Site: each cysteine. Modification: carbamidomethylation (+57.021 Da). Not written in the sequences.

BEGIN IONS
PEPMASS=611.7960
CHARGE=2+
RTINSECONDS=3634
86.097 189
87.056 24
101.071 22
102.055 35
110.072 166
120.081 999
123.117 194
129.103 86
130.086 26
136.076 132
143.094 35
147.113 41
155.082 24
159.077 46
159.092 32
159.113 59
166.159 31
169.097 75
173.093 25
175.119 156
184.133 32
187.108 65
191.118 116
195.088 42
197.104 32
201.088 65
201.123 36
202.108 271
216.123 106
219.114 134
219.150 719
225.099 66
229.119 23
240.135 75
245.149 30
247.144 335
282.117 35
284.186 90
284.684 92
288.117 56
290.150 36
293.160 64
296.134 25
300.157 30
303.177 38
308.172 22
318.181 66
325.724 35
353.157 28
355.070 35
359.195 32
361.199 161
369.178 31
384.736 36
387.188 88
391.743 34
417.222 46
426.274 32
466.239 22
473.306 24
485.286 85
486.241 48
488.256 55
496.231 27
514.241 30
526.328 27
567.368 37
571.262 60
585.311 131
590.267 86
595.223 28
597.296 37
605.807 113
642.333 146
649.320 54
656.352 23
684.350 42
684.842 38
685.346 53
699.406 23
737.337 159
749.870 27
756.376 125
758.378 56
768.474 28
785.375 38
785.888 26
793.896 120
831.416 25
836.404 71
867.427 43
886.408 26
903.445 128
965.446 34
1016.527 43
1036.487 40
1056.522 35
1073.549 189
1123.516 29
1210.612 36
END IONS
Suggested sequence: VSAEVFGGDWR (very high, 99%)
Formula: C55H79N15O17
Calculated mass: 1221.5778 Da
Precursor mass error: -0.3 ppm
Explained intensity: 28%
Observed mass: 1221.577 Da
Matched peaks: 175.119 = y1, 361.199 = y2, 590.267 = y5, 737.337 = y6, 836.404 = y7, 965.446 = y8, 1036.487 = y9, 1123.516 = y10, 187.108 = b2, 387.188 = b4, 169.097 = b2-H2O, 240.135 = b3-H2O, 159.113 = a2, 359.195 = a4, 288.117 = int(SAE), 300.157 = int(AEV), 102.055 = immonium E, 120.081 = immonium F, 159.092 = immonium W
Probably mixed in: VFAFASHGLFNGPANQR, charge 3, m/z 611.65; its peaks: 247.144 = b2, 303.177 = y2, 318.181 = b3, 417.222 = y3, 488.256 = y4, 585.311 = y5, 642.333 = y6, 756.376 = y7, 903.445 = y8, 1016.527 = y9, 1073.549 = y10, 1210.612 = y11

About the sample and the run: The protease used was trypsin. The peptide ions were fragmented by HCD; the mass spectrometer was Q Exactive HF-X.